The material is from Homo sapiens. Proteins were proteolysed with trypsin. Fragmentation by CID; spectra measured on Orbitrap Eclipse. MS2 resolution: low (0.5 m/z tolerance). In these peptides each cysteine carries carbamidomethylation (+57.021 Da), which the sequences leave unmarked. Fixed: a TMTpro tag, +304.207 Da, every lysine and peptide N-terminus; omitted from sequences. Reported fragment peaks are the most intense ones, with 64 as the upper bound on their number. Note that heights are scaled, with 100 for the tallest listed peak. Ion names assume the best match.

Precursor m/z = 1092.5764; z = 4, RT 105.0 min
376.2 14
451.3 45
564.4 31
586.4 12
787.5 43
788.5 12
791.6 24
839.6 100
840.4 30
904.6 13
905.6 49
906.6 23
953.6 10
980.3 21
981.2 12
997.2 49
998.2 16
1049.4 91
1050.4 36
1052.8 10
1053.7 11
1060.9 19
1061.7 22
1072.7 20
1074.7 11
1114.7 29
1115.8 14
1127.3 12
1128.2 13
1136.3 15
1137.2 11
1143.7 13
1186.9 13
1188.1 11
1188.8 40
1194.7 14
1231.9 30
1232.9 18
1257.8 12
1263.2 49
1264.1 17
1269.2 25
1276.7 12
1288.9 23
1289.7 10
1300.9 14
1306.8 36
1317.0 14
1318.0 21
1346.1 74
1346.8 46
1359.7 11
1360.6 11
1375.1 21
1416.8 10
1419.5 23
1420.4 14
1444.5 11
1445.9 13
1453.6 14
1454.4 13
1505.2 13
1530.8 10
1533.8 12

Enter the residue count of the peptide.
It has 37 residues.

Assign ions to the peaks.
451.3 (y1), 564.4 (y2), 791.6 (y4), 904.6 (y5), 1049.4 (y17 2+), 1231.9 (y20 2+), 1288.9 (y21 2+), 1346.1 (y23 2+), 1419.5 (y24 2+), 1505.2 (y26 2+), 376.2 (b1), 586.4 (b3), 787.5 (b5), 1072.7 (b8), 1359.7 (b11), 1416.8 (b12), 1530.8 (b13), 839.6 (b14 2+), 997.2 (b18 2+), 1136.3 (b20 2+), 1061.7 (b19-H2O 2+), 1127.3 (b20-H2O 2+), 1114.7 (y18 2+ or y7-NH3), 788.5 (b5 isotope), 1360.6 (b11 isotope)

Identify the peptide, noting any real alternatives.
  APISNPGMSEAGNFGGNSFMPANGLTVAQNQVLNLIK, 0.99

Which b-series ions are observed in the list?
b1, b3, b5, b8, b11, b12, b13, b14, b18 and b20.